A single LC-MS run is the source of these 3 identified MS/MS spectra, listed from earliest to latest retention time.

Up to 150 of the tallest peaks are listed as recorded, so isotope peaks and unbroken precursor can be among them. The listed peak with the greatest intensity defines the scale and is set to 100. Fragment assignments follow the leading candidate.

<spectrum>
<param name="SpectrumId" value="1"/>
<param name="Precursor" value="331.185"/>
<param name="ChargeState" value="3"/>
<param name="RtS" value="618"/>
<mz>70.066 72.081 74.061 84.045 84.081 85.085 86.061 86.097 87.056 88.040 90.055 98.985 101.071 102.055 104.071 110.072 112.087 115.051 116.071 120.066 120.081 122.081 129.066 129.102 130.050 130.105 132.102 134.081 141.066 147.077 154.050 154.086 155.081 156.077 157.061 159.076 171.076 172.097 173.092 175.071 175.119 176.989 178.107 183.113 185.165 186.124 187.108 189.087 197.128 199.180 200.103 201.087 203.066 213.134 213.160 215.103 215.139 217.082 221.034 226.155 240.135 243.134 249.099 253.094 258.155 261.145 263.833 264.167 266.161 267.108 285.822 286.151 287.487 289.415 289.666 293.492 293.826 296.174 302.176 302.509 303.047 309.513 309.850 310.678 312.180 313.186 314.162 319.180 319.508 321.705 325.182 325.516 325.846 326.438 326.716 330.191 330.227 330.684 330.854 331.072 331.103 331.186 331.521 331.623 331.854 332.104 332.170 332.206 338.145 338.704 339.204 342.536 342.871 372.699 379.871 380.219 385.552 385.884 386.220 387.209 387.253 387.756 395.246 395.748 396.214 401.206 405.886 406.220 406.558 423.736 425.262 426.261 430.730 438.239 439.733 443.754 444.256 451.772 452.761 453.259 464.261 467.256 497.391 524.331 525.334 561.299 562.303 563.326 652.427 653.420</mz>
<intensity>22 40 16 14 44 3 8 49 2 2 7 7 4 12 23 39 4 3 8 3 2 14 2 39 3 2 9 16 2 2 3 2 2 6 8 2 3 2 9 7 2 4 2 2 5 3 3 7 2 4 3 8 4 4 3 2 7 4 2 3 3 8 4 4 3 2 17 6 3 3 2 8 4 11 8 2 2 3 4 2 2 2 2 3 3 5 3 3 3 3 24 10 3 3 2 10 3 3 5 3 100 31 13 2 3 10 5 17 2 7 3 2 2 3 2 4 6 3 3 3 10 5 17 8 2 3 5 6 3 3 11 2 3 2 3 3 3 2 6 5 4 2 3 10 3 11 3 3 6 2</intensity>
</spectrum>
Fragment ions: [(132.102, "y1"), (425.262, "y3"), (213.134, "y3^2"), (524.331, "y4"), (652.427, "y5"), (326.716, "y5^2"), (395.246, "y6^2"), (263.833, "y6^3"), (452.761, "y7^2"), (302.176, "y7^3"), (203.066, "b2"), (430.730, "b7^2"), (443.754, "y7-H2O^2"), (175.071, "a2"), (325.182, "p-H2O^3"), (331.186, "p^3"), (72.081, "imm. V"), (84.081, "imm. K-NH3"), (86.097, "imm. L/I"), (88.040, "imm. D"), (110.072, "imm. H"), (112.087, "imm. R-NH3"), (85.085, "imm. K-NH3 iso1"), (264.167, "y6^3 iso1"), (302.509, "y7^3 iso1"), (325.516, "p-H2O^3 iso1"), (331.521, "p^3 iso1"), (331.854, "p^3 iso2"), (395.748, "y6^2 iso1"), (444.256, "y7-H2O^2 iso1"), (453.259, "y7^2 iso1"), (525.334, "y4 iso1")]
Likeliest peptide: SDHKVHRL (99%)
Species: Homo sapiens

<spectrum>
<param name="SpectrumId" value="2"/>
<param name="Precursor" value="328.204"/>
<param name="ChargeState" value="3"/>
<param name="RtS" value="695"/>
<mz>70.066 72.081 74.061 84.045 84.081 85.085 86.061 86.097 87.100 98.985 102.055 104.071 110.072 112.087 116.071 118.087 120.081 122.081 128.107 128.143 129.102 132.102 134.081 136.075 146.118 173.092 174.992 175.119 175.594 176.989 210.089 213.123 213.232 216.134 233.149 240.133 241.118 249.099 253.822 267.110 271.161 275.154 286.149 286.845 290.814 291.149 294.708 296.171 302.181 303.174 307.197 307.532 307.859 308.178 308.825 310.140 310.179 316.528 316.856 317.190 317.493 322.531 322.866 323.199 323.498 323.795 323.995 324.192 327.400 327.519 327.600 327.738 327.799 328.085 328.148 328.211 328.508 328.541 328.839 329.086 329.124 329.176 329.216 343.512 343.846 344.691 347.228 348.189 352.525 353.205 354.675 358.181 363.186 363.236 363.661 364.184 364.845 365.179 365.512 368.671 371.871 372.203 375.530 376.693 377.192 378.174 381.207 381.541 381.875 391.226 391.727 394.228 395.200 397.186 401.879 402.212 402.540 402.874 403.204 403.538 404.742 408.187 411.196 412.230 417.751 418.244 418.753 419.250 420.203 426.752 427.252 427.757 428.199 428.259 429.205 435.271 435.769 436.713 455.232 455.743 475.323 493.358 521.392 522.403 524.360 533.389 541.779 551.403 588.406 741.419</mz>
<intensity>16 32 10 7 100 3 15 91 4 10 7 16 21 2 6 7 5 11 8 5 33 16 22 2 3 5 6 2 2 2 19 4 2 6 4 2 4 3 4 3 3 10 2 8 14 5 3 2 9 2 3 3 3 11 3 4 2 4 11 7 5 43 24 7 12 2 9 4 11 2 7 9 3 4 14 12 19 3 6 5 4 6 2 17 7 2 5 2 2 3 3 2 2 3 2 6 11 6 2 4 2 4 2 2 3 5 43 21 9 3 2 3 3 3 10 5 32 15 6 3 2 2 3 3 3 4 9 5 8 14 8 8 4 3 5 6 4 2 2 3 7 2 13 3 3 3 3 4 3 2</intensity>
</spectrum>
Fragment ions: [(132.102, "y1"), (347.228, "y3"), (475.323, "y4"), (588.406, "y5"), (294.708, "y5^2"), (363.236, "y6^2"), (395.200, "b3"), (329.216, "y3-H2O"), (418.753, "y7-H2O^2"), (240.133, "b2-H2O"), (241.118, "b2-NH3"), (377.192, "b3-H2O"), (378.174, "b3-NH3"), (310.179, "b5-NH3^2"), (353.205, "b6-H2O^2"), (322.531, "p-NH3^3"), (84.045, "imm. E-H2O"), (84.081, "imm. K-NH3"), (86.097, "imm. L/I"), (102.055, "imm. E"), (110.072, "imm. H"), (85.085, "imm. K-NH3 iso1"), (87.100, "imm. L/I iso1"), (322.866, "p-NH3^3 iso1"), (323.199, "p-NH3^3 iso2")]
Likeliest peptide: KEHLKSKL (90%)
Species: Homo sapiens

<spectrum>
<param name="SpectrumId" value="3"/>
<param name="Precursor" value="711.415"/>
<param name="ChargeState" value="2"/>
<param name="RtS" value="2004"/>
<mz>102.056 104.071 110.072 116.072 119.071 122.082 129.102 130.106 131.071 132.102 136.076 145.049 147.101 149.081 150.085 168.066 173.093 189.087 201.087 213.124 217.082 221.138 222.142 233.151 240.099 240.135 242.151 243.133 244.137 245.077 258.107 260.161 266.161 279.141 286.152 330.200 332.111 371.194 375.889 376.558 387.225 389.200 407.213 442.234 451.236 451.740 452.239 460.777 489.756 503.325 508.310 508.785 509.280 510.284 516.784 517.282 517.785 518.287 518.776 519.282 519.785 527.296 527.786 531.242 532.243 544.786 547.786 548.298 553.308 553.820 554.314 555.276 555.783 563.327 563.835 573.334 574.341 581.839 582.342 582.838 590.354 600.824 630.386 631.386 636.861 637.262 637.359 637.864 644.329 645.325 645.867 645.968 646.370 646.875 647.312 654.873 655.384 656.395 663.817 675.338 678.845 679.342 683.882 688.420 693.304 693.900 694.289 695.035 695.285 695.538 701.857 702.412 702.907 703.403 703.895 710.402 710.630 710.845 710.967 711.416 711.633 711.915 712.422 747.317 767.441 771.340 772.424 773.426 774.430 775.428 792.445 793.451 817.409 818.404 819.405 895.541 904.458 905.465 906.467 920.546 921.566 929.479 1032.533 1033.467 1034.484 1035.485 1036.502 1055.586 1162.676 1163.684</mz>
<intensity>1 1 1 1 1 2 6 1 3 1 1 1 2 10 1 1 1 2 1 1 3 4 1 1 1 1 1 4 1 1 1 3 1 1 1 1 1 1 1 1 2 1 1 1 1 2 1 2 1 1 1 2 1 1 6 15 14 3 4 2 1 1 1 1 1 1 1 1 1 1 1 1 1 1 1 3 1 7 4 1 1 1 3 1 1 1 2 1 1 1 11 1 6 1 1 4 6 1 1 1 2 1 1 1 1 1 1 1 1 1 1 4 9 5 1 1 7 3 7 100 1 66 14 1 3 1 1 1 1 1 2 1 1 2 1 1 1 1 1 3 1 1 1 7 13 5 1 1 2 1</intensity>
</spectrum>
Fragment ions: [(132.102, "y1"), (260.161, "y2"), (389.200, "y3"), (630.386, "y5"), (767.441, "y6"), (895.541, "y7"), (286.152, "b2"), (527.296, "b4"), (655.384, "b5"), (792.445, "b6"), (920.546, "b7"), (460.777, "b7^2"), (1162.676, "b9"), (581.839, "b9^2"), (645.867, "b10^2"), (242.151, "y2-H2O"), (243.133, "y2-NH3"), (371.194, "y3-H2O"), (509.280, "b4-H2O"), (508.310, "b8-H2O^2"), (573.334, "b9-NH3^2"), (636.861, "b10-H2O^2"), (637.359, "b10-NH3^2"), (702.412, "p-H2O^2"), (702.907, "p-NH3^2"), (711.416, "p^2"), (102.056, "imm. E"), (110.072, "imm. H"), (244.137, "y2-NH3 iso1"), (582.342, "b9^2 iso1"), (582.838, "b9^2 iso2"), (631.386, "y5 iso1"), (637.864, "b10-NH3^2 iso1"), (646.370, "b10^2 iso1"), (646.875, "b10^2 iso2"), (703.403, "p-NH3^2 iso1"), (711.915, "p^2 iso1"), (712.422, "p^2 iso2"), (793.451, "b6 iso1"), (1163.684, "b9 iso1")]
Likeliest peptide: REQLKHKLEQL (99%)
Species: Homo sapiens

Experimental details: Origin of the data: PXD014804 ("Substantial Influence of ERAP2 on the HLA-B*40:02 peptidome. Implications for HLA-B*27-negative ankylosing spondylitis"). Species: Homo sapiens. Sample conditions: strain: HMy2.C1R transfected with HLA-B*40:02; material: B lymphoblastoid cells; extract: HLA class I-bound peptides (W6/32 immunoaffinity, acid elution). Peptides analyzed as is, no protease digest. Tandem mass spectra were obtained on Q Exactive by means of HCD fragmentation.